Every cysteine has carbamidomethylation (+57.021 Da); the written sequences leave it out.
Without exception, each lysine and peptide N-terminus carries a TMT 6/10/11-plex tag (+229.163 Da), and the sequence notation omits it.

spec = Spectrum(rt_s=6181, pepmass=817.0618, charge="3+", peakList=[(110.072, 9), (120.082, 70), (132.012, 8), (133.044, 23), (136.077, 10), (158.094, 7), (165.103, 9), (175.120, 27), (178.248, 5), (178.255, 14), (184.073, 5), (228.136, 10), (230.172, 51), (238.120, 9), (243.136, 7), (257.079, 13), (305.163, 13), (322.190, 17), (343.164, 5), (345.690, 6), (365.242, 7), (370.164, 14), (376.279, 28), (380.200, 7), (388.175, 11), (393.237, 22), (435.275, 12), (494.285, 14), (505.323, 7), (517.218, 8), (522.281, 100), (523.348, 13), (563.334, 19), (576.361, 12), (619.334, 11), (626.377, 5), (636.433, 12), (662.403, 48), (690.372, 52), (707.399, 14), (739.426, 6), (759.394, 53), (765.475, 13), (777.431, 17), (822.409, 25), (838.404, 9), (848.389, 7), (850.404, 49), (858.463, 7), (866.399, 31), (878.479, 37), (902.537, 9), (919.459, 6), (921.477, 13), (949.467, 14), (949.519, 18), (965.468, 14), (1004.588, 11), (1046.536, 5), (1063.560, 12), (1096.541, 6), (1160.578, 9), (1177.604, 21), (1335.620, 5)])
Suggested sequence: unidentified
Measured neutral mass: 2448.164 Da

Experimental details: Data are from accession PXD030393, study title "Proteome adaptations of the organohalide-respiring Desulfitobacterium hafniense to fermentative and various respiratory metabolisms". The specimen is from Desulfitobacterium hafniense DCB-2. The sample: strain: DCB-2; material: cells; extract: OFF-Gel peptide fraction; fraction: 01. Cleavage enzyme: trypsin. Spectra were recorded on Orbitrap Fusion Lumos using HCD fragmentation.